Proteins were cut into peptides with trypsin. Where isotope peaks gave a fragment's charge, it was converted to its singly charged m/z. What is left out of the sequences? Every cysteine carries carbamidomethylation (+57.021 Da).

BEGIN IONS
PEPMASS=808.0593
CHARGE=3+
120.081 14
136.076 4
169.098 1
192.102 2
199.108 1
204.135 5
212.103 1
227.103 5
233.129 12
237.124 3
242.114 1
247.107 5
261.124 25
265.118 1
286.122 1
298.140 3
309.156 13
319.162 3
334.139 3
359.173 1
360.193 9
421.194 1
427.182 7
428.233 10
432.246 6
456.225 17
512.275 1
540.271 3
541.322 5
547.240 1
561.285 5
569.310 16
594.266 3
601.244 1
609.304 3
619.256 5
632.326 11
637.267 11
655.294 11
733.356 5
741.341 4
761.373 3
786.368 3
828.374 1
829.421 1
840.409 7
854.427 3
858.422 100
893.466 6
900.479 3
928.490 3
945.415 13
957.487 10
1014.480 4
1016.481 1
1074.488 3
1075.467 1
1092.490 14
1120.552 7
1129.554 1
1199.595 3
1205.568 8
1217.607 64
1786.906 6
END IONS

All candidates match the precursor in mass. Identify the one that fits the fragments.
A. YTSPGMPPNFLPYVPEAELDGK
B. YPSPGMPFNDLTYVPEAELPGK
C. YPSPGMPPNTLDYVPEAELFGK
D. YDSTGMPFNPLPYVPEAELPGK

Option A. b and y ions matched in the spectrum: 17 for A, 2 for B, 2 for C and 1 for D.

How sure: 99%
Fragment matches: {"120.081": "Imm-F", "136.076": "Imm-Y", "199.108": "internal PE-CO", "204.135": "y2", "212.103": "internal PN", "227.103": "internal PE", "233.129": "internal PY-CO", "237.124": "a2", "242.114": "internal SPG", "247.107": "b2-H2O", "261.124": "internal PY", "265.118": "b2", "286.122": "internal PGM", "298.140": "internal PEA", "309.156": "internal PPN", "319.162": "y3", "334.139": "b3-H2O", "359.173": "internal PNF", "360.193": "internal PYV", "427.182": "internal PEAE", "432.246": "y4", "456.225": "internal PPNF", "540.271": "internal PEAEL", "561.285": "y5", "569.310": "internal PPNFL", "609.304": "y11++", "619.256": "b6-H2O", "632.326": "y6", "637.267": "b6", "655.294": "internal PEAELD", "761.373": "y7", "840.409": "y8-H2O", "858.422": "y8", "893.466": "y16++", "945.415": "b9", "957.487": "y9", "1075.467": "b10-NH3", "1092.490": "b10", "1120.552": "y10", "1199.595": "y11-H2O", "1205.568": "b11", "1217.607": "y11"}